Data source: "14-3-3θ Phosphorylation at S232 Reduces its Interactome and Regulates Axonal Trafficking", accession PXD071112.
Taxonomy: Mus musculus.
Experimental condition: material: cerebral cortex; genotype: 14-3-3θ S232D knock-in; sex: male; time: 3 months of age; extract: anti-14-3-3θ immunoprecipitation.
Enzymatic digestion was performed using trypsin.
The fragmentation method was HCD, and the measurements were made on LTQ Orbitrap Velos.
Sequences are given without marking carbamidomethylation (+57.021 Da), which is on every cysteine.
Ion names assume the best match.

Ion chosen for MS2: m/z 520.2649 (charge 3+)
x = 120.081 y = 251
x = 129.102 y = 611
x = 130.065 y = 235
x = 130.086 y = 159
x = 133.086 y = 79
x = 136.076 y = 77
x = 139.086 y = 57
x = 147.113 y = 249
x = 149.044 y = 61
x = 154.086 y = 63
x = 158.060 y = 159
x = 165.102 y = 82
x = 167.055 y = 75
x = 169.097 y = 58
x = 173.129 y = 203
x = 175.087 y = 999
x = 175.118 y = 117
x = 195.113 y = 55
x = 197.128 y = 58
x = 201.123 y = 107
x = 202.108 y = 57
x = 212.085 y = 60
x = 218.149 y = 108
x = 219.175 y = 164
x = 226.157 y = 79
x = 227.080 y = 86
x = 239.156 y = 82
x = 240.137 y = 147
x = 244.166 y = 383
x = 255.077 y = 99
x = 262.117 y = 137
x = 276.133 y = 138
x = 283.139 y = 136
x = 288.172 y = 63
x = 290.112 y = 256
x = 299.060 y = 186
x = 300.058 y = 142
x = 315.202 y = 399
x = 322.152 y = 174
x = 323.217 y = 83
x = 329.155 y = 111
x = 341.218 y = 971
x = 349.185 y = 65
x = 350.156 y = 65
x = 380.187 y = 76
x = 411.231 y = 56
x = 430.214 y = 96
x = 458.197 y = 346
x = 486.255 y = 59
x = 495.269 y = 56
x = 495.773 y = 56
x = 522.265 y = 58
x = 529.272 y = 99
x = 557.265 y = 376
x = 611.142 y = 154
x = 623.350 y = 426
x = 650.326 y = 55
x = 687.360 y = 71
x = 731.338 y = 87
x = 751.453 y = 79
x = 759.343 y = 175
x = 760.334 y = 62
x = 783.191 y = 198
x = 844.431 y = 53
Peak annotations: 147.11 (y1), 218.15 (y2), 315.20 (y3), 687.36 (y6), 329.16 (b3), 458.20 (b4), 557.27 (b5), 759.34 (b6), 129.10 (y1-H2O), 130.09 (y1-NH3), 201.12 (y2-NH3), 529.27 (a5)
Plausible peptides:
1. RGDEVW(+15.99)IEKDPAK - good
Monoisotopic mass: 1557.7787 Da
Precursor error: -3.7 ppm
Matched intensity: 27%
Cleavages seen: 8 of 12
Protein: Complement C1q subcomponent subunit A (C1qa, P98086)
Location: 211-223
Observed mass: 1557.773 Da
Residues whose order the peaks leave open: R1-D3, E8-D10